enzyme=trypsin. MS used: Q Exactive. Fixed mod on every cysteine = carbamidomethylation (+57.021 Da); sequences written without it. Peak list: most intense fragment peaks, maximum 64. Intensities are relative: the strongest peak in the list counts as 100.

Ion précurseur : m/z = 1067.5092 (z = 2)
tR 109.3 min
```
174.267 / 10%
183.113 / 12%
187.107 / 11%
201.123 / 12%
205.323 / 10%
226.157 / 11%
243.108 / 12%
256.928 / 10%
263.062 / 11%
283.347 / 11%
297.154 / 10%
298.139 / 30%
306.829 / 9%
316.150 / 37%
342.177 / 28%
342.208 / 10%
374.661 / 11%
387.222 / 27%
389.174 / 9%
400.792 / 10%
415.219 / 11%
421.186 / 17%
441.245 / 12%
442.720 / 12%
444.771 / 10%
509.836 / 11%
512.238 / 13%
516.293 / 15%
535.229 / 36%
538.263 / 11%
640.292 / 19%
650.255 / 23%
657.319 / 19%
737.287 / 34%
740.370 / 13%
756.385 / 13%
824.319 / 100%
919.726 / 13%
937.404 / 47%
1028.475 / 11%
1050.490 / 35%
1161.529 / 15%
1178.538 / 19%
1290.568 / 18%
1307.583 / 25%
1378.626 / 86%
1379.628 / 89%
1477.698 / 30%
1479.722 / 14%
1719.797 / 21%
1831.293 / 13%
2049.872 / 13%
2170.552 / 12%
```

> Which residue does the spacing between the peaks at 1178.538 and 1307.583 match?
The peaks are 129.045 apart, matching glutamate (E) with residue mass 129.043.

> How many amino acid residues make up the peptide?
19 residues long.

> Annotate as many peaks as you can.
y3 = 421.186, y4 = 535.229, y5 = 650.255, y6 = 737.287, y7 = 824.319, y8 = 937.404, y9 = 1050.490, y10 = 1178.538, y11 = 1307.583, y12 = 1378.626, y13 = 1477.698, y15 = 1719.797, b2 = 201.123, b3 = 316.150, b4 = 415.219, b6 = 657.319, b7 = 756.385, y10-NH3 = 1161.529, y11-NH3 = 1290.568, b2-H2O = 183.113, b3-H2O = 298.139, b5-NH3 = 512.238, b6-NH3 = 640.292, a4 = 387.222, internal-NQ = 243.108, internal-VNQ = 342.177, internal-VNQV = 441.245, y12 13C = 1379.628

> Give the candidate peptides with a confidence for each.
#1 VTDVNQVAEQLLSSDNCNK, 99%